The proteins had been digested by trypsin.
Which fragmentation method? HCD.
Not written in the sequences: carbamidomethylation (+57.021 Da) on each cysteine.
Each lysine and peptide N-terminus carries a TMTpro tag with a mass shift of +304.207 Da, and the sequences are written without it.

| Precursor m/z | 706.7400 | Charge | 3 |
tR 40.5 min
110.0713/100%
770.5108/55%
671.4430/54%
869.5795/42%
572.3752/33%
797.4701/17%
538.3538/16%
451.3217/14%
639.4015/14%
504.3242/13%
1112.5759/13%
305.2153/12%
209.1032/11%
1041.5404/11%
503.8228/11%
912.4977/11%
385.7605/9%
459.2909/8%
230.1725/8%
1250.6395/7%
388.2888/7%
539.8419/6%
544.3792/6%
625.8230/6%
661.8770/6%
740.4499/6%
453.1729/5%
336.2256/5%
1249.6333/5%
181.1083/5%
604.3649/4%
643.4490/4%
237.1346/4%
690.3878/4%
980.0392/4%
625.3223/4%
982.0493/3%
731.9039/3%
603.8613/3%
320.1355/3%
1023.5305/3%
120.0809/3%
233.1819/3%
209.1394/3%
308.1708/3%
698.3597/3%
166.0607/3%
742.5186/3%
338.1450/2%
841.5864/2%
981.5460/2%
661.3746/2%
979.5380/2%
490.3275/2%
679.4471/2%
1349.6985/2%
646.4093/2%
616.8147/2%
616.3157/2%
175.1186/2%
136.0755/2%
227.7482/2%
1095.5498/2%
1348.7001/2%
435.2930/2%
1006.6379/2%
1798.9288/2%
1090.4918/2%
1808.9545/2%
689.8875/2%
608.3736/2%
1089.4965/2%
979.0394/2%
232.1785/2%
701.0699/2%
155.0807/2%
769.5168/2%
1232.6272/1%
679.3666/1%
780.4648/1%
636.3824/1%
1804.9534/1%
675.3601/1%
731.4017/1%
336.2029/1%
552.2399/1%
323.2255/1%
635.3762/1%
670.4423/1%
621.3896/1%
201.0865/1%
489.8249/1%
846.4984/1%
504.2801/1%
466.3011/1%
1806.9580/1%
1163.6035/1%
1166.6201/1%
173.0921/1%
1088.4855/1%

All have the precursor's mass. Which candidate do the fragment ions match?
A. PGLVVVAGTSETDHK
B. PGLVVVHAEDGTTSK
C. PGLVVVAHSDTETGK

Choose B, PGLVVVHAEDGTTSK. Count the b and y ions that match: 9 for A, 21 for B and 10 for C.

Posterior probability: 99%
What each peak is:
- H immonium, 110.0713
- internal AE-CO, 173.0921
- internal HA-CO, 181.1083
- internal AE, 201.0865
- internal HA, 209.1032
- internal VH-CO, 209.1394
- internal VH, 237.1346
- intact tag, 305.2153
- internal VHA, 308.1708
- internal HAE-H2O, 320.1355
- internal VVH, 336.2029
- internal HAE, 338.1450
- y(1), 451.3217
- internal HAED, 453.1729
- b(2), 459.2909
- b(7)²⁺, 503.8228
- b(7)²⁺ M+1, 504.3242
- y(2), 538.3538
- a(3), 544.3792
- b(3), 572.3752
- b(9)²⁺, 603.8613
- b(9)²⁺ M+1, 604.3649
- y(9)-H2O²⁺, 616.3157
- y(9)-NH3²⁺, 616.8147
- y(3)-H2O, 621.3896
- y(9)²⁺, 625.3223
- y(3), 639.4015
- a(4), 643.4490
- b(10)²⁺, 661.3746
- b(4), 671.4430
- b(11)²⁺, 689.8875
- prec-NH3³⁺, 701.0699
- b(12)-H2O²⁺, 731.4017
- y(4), 740.4499
- a(5), 742.5186
- b(5), 770.5108
- y(5), 797.4701
- a(6), 841.5864
- b(6), 869.5795
- y(6), 912.4977
- b(7), 1006.6379
- y(7)-H2O, 1023.5305
- y(7), 1041.5404
- y(8)-NH3, 1095.5498
- y(8), 1112.5759
- y(9), 1249.6333
- y(10), 1348.7001
- y(10) M+1, 1349.6985